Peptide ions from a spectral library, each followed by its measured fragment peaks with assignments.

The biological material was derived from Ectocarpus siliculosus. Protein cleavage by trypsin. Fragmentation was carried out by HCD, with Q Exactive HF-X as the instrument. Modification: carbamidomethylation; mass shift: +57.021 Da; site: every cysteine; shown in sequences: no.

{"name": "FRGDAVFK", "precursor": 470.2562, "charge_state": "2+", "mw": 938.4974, "data": [[70.066, 21], [72.082, 35, "immonium V"], [74.061, 6], [84.045, 6], [84.081, 41, "immonium K-17"], [86.097, 51], [87.055, 3], [88.040, 4, "immonium D"], [101.071, 3], [101.108, 5, "immonium K"], [102.055, 9], [110.072, 14], [112.087, 4, "immonium R-17"], [115.087, 10], [120.081, 100, "immonium F"], [129.103, 78, "y1-18"], [130.087, 48, "y1-17"], [130.104, 7, "y1-18 isotope"], [131.081, 3], [133.043, 4], [134.027, 12], [136.076, 39], [143.081, 3], [143.118, 4, "internal-AV-28"], [147.113, 82, "y1"], [157.134, 4], [158.093, 6], [159.077, 3], [171.113, 3, "internal-AV"], [173.129, 7], [175.119, 22], [183.113, 3], [183.150, 5], [186.124, 4], [197.129, 4], [199.181, 8], [201.123, 4], [210.026, 10], [215.139, 6], [216.046, 4], [218.150, 4], [244.166, 18], [272.173, 3], [276.170, 6, "y2-18"], [283.145, 8], [287.151, 4, "b2-17"], [288.202, 3], [294.182, 40, "y2"], [304.174, 3, "b2"], [309.672, 7], [310.178, 5], [379.195, 3], [461.241, 9], [464.286, 3, "y4"], [472.290, 3], [476.225, 16, "b4"], [495.255, 5], [547.263, 31, "b5"], [618.337, 22, "a6"], [642.324, 5], [646.331, 48, "b6"], [715.347, 7], [765.405, 13, "a7"], [793.401, 8, "b7"]]}
Confidence: 0.99

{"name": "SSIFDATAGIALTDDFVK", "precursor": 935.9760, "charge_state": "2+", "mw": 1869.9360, "data": [[129.102, 7, "y1-18"], [130.086, 6, "y1-17"], [136.075, 5], [147.113, 14, "y1"], [171.112, 5, "internal-GI"], [175.071, 10, "b2"], [201.123, 6, "internal-SI"], [233.164, 7, "internal-IF-28"], [242.149, 10, "internal-AGI"], [246.181, 10, "y2"], [261.160, 6, "internal-IF"], [263.102, 16, "internal-FD"], [270.110, 5], [270.144, 74, "b3-18"], [288.154, 34, "b3"], [332.107, 5, "internal-TDD"], [334.138, 14, "internal-FDA"], [341.185, 5], [376.187, 18, "internal-IFD"], [393.249, 19, "y3"], [407.233, 5], [417.170, 13], [435.224, 6, "b4"], [442.228, 5], [445.205, 7], [456.207, 6], [463.218, 5, "internal-SIFD"], [488.208, 5], [508.276, 23, "y4"], [514.223, 5], [516.236, 13], [532.236, 11, "b5-18"], [550.251, 11, "b5"], [575.279, 6], [576.265, 5], [603.275, 11, "b6-18"], [621.287, 8, "b6"], [623.301, 20, "y5"], [663.295, 6], [676.328, 5], [686.319, 11], [704.323, 11, "b7-18"], [722.335, 6, "b7"], [724.349, 38, "y6"], [757.358, 9], [775.362, 8, "b8-18"], [815.385, 5], [832.375, 10, "b9-18"], [833.390, 8], [837.434, 33, "y7"], [850.394, 7, "b9"], [908.470, 83, "y8"], [929.411, 9], [1016.455, 6], [1021.555, 20, "y9"], [1043.520, 6], [1078.576, 100, "y10"], [1149.612, 60, "y11"], [1226.579, 21], [1250.662, 54, "y12"], [1303.681, 5, "y13-18"], [1321.700, 29, "y13"], [1436.728, 28, "y14"], [1583.799, 17, "y15"]]}
Confidence: 0.99